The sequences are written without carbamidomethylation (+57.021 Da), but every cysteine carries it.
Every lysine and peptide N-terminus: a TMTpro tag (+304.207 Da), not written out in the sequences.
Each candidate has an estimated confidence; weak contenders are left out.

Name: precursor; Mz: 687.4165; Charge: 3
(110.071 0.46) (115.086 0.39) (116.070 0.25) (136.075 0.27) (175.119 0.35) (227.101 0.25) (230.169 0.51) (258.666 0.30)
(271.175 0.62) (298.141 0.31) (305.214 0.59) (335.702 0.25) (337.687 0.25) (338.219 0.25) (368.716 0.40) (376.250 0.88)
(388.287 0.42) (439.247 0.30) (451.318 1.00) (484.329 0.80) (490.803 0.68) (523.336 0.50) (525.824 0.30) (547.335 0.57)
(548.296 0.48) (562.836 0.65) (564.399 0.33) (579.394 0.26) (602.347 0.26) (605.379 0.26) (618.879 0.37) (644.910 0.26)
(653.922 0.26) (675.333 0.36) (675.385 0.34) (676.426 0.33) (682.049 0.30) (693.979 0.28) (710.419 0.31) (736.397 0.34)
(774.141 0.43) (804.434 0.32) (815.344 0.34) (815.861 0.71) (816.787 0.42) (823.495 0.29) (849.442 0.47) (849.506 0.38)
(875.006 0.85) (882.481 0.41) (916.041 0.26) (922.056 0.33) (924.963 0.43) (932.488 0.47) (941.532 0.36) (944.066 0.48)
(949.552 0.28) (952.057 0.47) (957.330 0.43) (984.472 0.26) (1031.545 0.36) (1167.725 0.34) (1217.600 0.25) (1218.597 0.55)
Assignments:
* 175.119 = y1
* 271.175 = y2-17
* 305.214 = intact tag
* 484.329 = y4
* 490.803 = b4^2+
* 562.836 = b6^2+
* 710.419 = y6
* 823.495 = y7
Peptide: KGADSGLLPEPVIR, 0.90
Formula: C80[13C]14H160N20[15N]4O26 | Error: -0.5 ppm | Share of listed intensity explained: 16% | Bonds covered: 6 of 13 | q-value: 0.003 | Organism: Homo sapiens | Observed mass: 2059.228 Da

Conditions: The sample under study is from Homo sapiens. Recorded for this sample: run type: fraction series; material: spinal cord tissue; extract: high-pH reversed-phase peptide fraction; fraction: 05. Proteins were subjected to digestion with trypsin. Instrument: Orbitrap Astral, HCD.